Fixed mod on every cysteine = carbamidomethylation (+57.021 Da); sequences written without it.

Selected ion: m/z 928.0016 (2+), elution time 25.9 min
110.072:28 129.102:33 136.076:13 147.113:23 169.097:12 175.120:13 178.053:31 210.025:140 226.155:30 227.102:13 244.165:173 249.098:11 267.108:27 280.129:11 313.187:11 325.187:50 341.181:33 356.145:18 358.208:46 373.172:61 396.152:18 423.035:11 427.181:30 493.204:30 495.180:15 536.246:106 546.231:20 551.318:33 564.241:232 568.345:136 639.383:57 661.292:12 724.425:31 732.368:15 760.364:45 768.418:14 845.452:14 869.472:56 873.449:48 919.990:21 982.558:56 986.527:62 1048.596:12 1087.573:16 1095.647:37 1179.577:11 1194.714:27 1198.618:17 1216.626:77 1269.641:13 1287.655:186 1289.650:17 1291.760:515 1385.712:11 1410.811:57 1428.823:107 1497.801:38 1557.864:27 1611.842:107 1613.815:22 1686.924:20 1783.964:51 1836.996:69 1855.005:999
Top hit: APEEHPVILTEAPLNPK - 50% or APEEHPVLLTEAPLNPK - 50%
I/L variants: identical fragment masses.
Assignments for the first candidate:
| m/z | ion |
|---|---|
| 110.07 | imm. H |
| 129.10 | y1-H2O |
| 147.11 | y1 |
| 169.10 | b2 |
| 226.16 | y2-H2O |
| 227.10 | PE internal |
| 244.17 | y2 |
| 249.10 | EH-H2O internal |
| 267.11 | EH internal |
| 280.13 | b3-H2O |
| 325.19 | PLN internal |
| 341.18 | y3-NH3 |
| 356.15 | PEE internal |
| 358.21 | y3 |
| 396.15 | EEH internal |
| 427.18 | b4 |
| 493.20 | PEEH internal |
| 536.25 | a5 |
| 546.23 | b5-H2O |
| 551.32 | y5-NH3 |
| 564.24 | b5 |
| 568.35 | y5 |
| 639.38 | y6 |
| 661.29 | b6 |
| 732.37 | a7 |
| 760.36 | b7 |
| 768.42 | y7 |
| 845.45 | a8 |
| 869.47 | y8 |
| 873.45 | b8 |
| 982.56 | y9 |
| 986.53 | b9 |
| 1087.57 | b10 |
| 1095.65 | y10 |
| 1194.71 | y11 |
| 1198.62 | b11-H2O |
| 1216.63 | b11 |
| 1269.64 | b12-H2O |
| 1287.66 | b12 |
| 1291.76 | y12 |
| 1410.81 | y13-H2O |
| 1428.82 | y13 |
| 1497.80 | b14 |
| 1557.86 | y14 |
| 1611.84 | b15 |
| 1686.92 | y15 |
| 1783.96 | y16 |
| 1855.01 | parent |

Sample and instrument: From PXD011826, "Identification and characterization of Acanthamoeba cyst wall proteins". Sampled organism(s): Acanthamoeba castellanii str. Neff. Experimental condition: strain: Neff; material: purified mature cyst walls. The digestion used trypsin.